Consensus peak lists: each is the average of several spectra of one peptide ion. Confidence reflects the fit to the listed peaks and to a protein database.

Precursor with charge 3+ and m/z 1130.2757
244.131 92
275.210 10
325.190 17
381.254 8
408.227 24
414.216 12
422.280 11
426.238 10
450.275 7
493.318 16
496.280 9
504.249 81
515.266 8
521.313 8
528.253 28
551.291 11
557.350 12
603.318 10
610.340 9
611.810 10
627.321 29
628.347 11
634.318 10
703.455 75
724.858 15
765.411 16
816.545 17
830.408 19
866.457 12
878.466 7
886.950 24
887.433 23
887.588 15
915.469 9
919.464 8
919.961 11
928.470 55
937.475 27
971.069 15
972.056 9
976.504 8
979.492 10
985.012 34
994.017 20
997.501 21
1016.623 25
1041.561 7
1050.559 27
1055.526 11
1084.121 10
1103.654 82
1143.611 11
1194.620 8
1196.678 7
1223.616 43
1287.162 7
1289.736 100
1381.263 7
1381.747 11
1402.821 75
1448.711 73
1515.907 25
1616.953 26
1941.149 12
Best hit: YLHTLHTMGPAPEPNLTILWSEALPIAFKK
Assignment confidence: very high, 99%
Formula: C160H246N38O41S
Stretches of unproven order: Y1-H3, G9-A11, P12-E13, P14-N15, E22-A23, P25-I26
Marked peaks: 275.210 y_2, 422.280 y_3, 493.318 y_4, 703.455 y_6, 816.545 y_7, 1016.623 y_9, 1103.654 y_10, 1289.736 y_11, 1402.821 y_12, 1515.907 y_13, 1616.953 y_14, 1941.149 y_17, 971.069 y_17++, 1084.121 y_19++, 1196.678 y_22++, 1381.263 y_25++, 414.216 b_3, 515.266 b_4, 628.347 b_5, 765.411 b_6, 866.457 b_7, 997.501 b_8, 611.810 b_11++, 1448.711 b_13, 724.858 b_13++, 830.408 b_15++, 886.950 b_16++, 937.475 b_17++, 994.017 b_18++, 1050.559 b_19++, 1143.611 b_20++, 1287.162 b_23++, 610.340 b_5-H2O, 979.492 b_8-H2O, 928.470 b_17-H2O++, 985.012 b_18-H2O++, 1041.561 b_19-H2O++, 325.190 PNL internal, 426.238 PNLT internal, 551.291 PEPNL internal, 557.350 PIAFK internal, 1381.747 y_25++ isotope

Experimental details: The specimen is from Escherichia coli. Fragmentation type: HCD.